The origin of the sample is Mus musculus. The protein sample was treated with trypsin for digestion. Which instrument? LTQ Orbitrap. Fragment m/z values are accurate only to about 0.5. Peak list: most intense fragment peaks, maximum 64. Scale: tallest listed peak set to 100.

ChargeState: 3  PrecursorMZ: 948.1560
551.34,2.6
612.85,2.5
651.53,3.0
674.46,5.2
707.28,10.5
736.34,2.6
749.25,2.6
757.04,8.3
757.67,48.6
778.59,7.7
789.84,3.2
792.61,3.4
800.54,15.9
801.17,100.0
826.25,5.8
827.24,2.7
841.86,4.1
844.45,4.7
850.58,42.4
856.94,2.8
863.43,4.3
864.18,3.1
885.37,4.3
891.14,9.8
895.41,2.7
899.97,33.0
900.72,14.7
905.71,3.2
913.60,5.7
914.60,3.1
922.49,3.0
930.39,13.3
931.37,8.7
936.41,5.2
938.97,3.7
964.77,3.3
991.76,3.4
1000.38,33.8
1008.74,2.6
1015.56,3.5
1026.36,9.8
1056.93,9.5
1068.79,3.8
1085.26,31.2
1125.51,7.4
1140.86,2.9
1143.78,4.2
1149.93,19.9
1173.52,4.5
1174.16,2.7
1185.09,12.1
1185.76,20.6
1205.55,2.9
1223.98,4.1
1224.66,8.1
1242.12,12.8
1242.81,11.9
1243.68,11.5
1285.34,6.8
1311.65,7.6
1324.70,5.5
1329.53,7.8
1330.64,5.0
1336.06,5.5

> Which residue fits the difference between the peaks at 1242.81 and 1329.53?
Here the gap is 86.72, a match for serine (S) with its residue mass of 87.03.

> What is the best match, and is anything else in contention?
{"TATSLAEGLSLVVSPDSIHSVAPENEGR(+6.02)": "99%"}

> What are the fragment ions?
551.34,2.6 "none"
612.85,2.5 "none"
651.53,3.0 "none"
674.46,5.2 "b7"
707.28,10.5 "y6"
736.34,2.6 "none"
749.25,2.6 "none"
757.04,8.3 "none"
757.67,48.6 "y14²⁺"
778.59,7.7 "none"
789.84,3.2 "none"
792.61,3.4 "none"
800.54,15.9 "none"
801.17,100.0 "y15²⁺"
826.25,5.8 "none"
827.24,2.7 "none"
841.86,4.1 "none"
844.45,4.7 "b9"
850.58,42.4 "y16²⁺"
856.94,2.8 "none"
863.43,4.3 "none"
864.18,3.1 "none"
885.37,4.3 "none"
891.14,9.8 "y17-H2O²⁺ or y26³⁺"
895.41,2.7 "none"
899.97,33.0 "y17²⁺"
900.72,14.7 "none"
905.71,3.2 "none"
913.60,5.7 "none"
914.60,3.1 "none"
922.49,3.0 "none"
930.39,13.3 "none"
931.37,8.7 "none"
936.41,5.2 "none"
938.97,3.7 "none"
964.77,3.3 "none"
991.76,3.4 "none"
1000.38,33.8 "y19²⁺"
1008.74,2.6 "none"
1015.56,3.5 "none"
1026.36,9.8 "b11-H2O"
1056.93,9.5 "y20²⁺"
1068.79,3.8 "none"
1085.26,31.2 "y21²⁺"
1125.51,7.4 "none"
1140.86,2.9 "none"
1143.78,4.2 "none"
1149.93,19.9 "y22²⁺"
1173.52,4.5 "none"
1174.16,2.7 "none"
1185.09,12.1 "y23²⁺"
1185.76,20.6 "none"
1205.55,2.9 "none"
1223.98,4.1 "none"
1224.66,8.1 "b13-H2O"
1242.12,12.8 "y24²⁺"
1242.81,11.9 "b13"
1243.68,11.5 "b13 13C"
1285.34,6.8 "y25²⁺"
1311.65,7.6 "none"
1324.70,5.5 "none"
1329.53,7.8 "b14"
1330.64,5.0 "b14 13C"
1336.06,5.5 "none"